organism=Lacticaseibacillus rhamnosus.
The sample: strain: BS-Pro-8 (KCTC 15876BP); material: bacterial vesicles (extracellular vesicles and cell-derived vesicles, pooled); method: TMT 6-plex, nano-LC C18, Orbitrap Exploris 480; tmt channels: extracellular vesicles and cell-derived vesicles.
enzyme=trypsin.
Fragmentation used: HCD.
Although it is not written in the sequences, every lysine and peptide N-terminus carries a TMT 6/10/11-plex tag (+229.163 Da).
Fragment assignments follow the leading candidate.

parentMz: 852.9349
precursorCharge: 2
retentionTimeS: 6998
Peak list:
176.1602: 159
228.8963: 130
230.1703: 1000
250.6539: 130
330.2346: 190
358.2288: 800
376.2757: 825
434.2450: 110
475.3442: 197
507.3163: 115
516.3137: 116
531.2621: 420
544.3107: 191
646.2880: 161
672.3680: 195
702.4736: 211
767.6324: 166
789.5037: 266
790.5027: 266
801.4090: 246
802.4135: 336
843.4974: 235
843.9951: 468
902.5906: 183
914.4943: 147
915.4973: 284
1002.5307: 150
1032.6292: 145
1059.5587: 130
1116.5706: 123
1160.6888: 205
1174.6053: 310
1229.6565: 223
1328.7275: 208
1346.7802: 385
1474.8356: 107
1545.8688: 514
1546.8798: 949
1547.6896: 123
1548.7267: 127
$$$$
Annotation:
230.1703  cleaved tag
376.2757  y1
507.3163  y2
531.2621  b3
646.2880  b4
1174.6053  y7
Rank 1: EGN[Deamidated]DLYFEMK (toss-up)
Observed mass: 1703.855 Da